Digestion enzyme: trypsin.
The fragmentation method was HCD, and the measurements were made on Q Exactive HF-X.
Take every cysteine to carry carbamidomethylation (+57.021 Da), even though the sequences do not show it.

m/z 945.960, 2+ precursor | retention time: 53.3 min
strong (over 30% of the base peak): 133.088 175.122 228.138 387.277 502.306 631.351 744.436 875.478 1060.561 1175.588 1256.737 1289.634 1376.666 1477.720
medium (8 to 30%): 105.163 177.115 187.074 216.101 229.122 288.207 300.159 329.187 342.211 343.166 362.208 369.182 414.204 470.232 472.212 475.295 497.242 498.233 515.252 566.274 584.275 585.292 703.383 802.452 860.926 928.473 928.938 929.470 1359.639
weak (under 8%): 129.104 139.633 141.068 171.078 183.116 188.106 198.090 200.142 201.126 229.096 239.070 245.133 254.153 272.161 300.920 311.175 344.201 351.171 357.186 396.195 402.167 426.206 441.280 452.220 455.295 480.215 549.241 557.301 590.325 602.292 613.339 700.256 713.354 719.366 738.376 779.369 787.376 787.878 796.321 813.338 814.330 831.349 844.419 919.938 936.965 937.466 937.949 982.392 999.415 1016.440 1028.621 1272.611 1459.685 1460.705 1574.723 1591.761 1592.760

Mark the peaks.
175.122 is y1, 288.207 is y2, 387.277 is y3, 502.306 is y4, 631.351 is y5, 744.436 is y6, 875.478 is y7, 1060.561 is y9, 1175.588 is y10, 1289.634 is y11, 1376.666 is y12, 1477.720 is y13, 1591.761 is y14, 187.074 is b2, 300.159 is b3, 414.204 is b4, 515.252 is b5, 602.292 is b6, 1016.440 is b10, 613.339 is y5-H2O, 1272.611 is y11-NH3, 1359.639 is y12-NH3, 1574.723 is y14-NH3, 787.376 is y14-H2O++, 787.878 is y14-NH3++, 844.419 is y15-NH3++, 396.195 is b4-H2O, 497.242 is b5-H2O, 584.275 is b6-H2O, 814.330 is b8-NH3, 999.415 is b10-NH3, 188.106 is NT-CO internal, 198.090 is NT-H2O internal, 200.142 is LN-CO internal, 201.126 is DL-CO internal, 216.101 is NT internal, 228.138 is LN internal, 229.122 is DL internal, 311.175 is LNT-H2O internal, 329.187 is LNT internal, 343.166 is DLN internal, 1592.760 is y14 isotope

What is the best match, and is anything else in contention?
{"ADLNTSNDNAMLEDVIR": 0.99}

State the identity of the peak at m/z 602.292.
The signal at m/z 602.292 corresponds to b6, namely the first 6 residues (ADLNTS), charge 1+.

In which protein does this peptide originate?
Formate acetyltransferase (pflB, A0A2X0QM41, Brochothrix thermosphacta), residues 204 to 220 (other genes whose proteins hold it: 1).

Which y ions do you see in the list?
y1, y2, y3, y4, y5, y6, y7, y9, y10, y11, y12, y13 and y14.

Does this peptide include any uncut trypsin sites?
No site was missed.